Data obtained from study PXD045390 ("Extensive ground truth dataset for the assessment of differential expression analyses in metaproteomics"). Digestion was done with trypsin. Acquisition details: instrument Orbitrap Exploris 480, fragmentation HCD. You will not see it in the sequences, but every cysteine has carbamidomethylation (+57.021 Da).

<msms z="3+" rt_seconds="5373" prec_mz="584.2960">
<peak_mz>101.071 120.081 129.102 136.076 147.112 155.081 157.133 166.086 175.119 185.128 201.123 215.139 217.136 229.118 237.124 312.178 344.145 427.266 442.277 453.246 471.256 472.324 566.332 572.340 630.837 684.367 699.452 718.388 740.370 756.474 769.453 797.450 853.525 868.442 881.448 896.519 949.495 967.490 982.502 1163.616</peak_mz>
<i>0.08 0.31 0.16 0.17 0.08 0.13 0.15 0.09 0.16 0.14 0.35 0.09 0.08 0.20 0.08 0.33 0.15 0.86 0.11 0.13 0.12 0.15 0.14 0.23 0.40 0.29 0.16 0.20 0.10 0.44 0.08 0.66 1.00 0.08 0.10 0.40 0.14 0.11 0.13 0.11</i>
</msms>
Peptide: VEDFPPVVQAELDHR
Probability: 0.99
Calculated monoisotopic mass: 1749.8686 Da | Share of listed intensity explained: 27% | Cleavages seen: 8 of 14 | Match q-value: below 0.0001 | Observed mass: 1749.866 Da | Order not fixed by the main ion series: V1-E2, P6-V7, V8-Q9, A10-D13
Peak identities: 175.119 [y1] | 312.178 [y2] | 740.370 [y6] | 967.490 [y8] | 1163.616 [y10] | 630.837 [y11²⁺] | 229.118 [b2] | 344.145 [b3] | 949.495 [y8-H2O] | 201.123 [a2] | 101.071 [immonium Q] | 120.081 [immonium F]